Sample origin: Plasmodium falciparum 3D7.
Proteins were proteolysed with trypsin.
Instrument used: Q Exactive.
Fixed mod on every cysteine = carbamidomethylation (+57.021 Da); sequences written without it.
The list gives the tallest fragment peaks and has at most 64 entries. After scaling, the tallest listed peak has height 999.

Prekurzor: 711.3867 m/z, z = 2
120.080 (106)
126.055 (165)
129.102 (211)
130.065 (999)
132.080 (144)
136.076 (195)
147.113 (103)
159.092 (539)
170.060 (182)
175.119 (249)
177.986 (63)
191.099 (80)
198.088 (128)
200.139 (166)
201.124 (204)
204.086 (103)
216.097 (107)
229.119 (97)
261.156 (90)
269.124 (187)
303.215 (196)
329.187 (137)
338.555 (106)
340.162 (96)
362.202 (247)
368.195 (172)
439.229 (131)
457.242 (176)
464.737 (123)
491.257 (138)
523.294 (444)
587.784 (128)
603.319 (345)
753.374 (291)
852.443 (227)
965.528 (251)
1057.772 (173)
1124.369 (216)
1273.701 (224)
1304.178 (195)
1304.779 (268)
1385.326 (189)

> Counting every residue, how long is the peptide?
A total of 14 residues.

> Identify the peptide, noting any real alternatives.
GASAAVIVYDITNK
Match probability: 0.99

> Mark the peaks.
y1-H2O 129.102, imm(Y) 136.076, y1 147.113, b3-H2O 198.088, b3 216.097, y2 261.156, b4-H2O 269.124, b5-H2O 340.162, y3 362.202, b6-H2O 439.229, b6 457.242, y6 753.374, y7 852.443, y8 965.528

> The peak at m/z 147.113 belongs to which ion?
You are looking at y1 at m/z 147.113, which corresponds to the last residue (K), charge 1+.

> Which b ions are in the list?
b3 and b6.

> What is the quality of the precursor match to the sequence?
We calculate m/z 711.3854, so the error is +1.9 ppm.